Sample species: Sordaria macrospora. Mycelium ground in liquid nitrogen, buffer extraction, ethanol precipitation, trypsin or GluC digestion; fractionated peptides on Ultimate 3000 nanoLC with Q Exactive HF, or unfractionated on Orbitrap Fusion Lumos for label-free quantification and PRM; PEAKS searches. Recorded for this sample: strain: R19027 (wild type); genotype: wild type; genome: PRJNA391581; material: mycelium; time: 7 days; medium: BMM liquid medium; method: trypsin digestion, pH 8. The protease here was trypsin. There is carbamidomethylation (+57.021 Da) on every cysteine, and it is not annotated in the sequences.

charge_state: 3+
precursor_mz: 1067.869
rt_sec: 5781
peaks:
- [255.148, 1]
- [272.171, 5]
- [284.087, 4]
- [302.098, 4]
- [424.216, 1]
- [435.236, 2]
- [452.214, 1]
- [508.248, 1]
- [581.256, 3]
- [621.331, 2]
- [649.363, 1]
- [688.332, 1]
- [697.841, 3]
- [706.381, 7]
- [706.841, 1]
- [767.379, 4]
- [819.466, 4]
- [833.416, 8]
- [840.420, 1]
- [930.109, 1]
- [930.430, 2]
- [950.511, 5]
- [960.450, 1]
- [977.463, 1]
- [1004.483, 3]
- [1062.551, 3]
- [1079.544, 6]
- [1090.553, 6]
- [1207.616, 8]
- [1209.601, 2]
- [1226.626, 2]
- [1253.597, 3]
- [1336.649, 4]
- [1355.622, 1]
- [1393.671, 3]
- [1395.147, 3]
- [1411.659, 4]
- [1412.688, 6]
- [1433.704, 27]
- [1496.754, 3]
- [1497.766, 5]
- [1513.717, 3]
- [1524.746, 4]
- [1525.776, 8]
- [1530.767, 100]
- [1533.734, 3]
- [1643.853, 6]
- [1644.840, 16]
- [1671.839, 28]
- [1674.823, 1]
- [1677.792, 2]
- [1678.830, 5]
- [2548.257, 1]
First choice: TSYRLPDGSIYTGLFPPEGAEMLGTLYPR
Confidence: 0.99
PTMs: none | Formula: C146H221N35O44S | Monoisotopic mass: 3200.5852 Da | Cleavages seen: 19 of 28 | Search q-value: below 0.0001 | Protein match: Glucose-methanol-choline oxidoreductase N-terminal domain-containing protein (SMACR_05626, A0A8S8ZNN4) | Species: Sordaria macrospora | Order taken from the database: T1-R4, P6-D7, G8-S9, T12-G13, G19-A20, T25-L26, P28-R29
Peak assignments: y2 at 272.17, y3 at 435.24, y5 at 649.36, y6 at 706.38, y7 at 819.47, y8 at 950.51, y9 at 1079.54, y11 at 1207.62, y12 at 1336.65, y13 at 1433.70, y14 at 1530.77, y15 at 1677.79, b4 at 508.25, b5 at 621.33, b7 at 833.42, b9 at 977.46, b10 at 1090.55, b11 at 1253.60, b13 at 1411.66, b14 at 1524.75, b15 at 1671.84, y2-NH3 at 255.15, y14-NH3 at 1513.72, b9-NH3 at 960.45, b13-H2O at 1393.67, b13-NH3 2+ at 697.84, a10 at 1062.55, internal PPEGA at 452.21, internal PPEGAE at 581.26